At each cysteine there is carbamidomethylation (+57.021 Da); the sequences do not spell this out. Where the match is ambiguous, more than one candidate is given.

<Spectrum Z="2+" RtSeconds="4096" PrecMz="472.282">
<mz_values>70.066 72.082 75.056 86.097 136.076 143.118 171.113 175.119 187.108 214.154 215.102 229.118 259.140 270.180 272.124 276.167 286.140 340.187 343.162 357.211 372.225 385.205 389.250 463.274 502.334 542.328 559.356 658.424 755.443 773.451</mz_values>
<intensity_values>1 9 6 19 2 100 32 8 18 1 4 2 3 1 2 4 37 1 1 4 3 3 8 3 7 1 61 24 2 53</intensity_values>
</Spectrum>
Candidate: GIDVGLLTR
Probability correct: 99%
Share of listed intensity explained: 97% | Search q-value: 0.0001 | Neutral mass: 942.549 Da
Assignments: a2 (143.12), y5 (559.36), y7 (773.45), b3 (286.14), b2 (171.11), y6 (658.42), L/I immonium (86.10), internal DV-CO (187.11), V immonium (72.08), y1 (175.12), y3 (389.25), y4 (502.33), internal DV (215.10), y2 (276.17), a4 (357.21), parent-H2O^2 (463.27), y2-NH3 (259.14), y3-NH3 (372.23), b4 (385.21), internal DVG (272.12), internal ID (229.12), y7-H2O (755.44), internal VGL (270.18), y5-NH3 (542.33)

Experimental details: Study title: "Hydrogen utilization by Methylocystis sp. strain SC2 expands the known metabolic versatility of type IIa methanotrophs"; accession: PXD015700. The sample comes from Methylocystis hydrogenophila. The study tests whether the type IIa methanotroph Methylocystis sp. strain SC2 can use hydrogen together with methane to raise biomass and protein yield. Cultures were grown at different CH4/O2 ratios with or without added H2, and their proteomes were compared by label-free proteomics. Conditions of this sample: strain: SC2; material: cells. The peptides come from proteins digested with trypsin. Instrument: Q Exactive.